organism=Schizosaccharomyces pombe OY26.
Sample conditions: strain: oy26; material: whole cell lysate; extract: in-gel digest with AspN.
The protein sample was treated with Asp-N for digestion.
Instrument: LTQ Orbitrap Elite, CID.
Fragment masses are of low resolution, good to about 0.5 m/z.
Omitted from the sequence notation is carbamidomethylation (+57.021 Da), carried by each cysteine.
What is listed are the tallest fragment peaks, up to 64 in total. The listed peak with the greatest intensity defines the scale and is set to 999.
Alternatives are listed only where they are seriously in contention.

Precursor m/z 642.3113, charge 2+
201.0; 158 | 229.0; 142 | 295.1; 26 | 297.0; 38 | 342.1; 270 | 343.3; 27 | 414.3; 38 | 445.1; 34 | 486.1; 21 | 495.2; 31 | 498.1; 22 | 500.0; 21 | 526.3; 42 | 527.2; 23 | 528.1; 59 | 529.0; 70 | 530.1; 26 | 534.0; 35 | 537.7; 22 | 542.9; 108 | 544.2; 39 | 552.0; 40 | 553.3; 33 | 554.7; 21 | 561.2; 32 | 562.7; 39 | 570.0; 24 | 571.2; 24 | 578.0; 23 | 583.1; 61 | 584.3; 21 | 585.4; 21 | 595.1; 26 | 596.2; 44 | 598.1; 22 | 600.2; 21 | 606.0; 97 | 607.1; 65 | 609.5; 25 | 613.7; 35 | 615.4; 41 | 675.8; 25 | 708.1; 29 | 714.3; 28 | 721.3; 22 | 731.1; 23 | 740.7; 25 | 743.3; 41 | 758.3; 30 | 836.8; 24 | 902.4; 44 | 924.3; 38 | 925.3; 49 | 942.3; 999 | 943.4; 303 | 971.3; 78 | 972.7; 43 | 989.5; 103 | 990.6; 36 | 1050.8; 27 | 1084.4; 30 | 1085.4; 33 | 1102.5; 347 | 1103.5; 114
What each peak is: 295.1 (y2+), 758.3 (y6+), 942.3 (y8+), 229.0 (b2+), 342.1 (b3+), 526.3 (b5+), 902.4 (b8+), 989.5 (b9+), 1102.5 (b10+), 924.3 (y8-H2O+), 971.3 (b9-H2O+), 1084.4 (b10-H2O+), 1085.4 (b10-NH3+), 201.0 (a2+), 943.4 (y8+ 13C), 990.6 (b9+ 13C), 1103.5 (b10+ 13C)
Leading candidate: DIIPSNDFSLY 99%
Mods: none | Chemical formula: C59H86N12O20 | Theoretical neutral mass: 1282.6081 Da | Backbone bonds with an ion: 6 of 10 | Measured neutral mass: 1282.608 Da | Order not shown by the fragments: D1-I2, P4-S5, N6-F8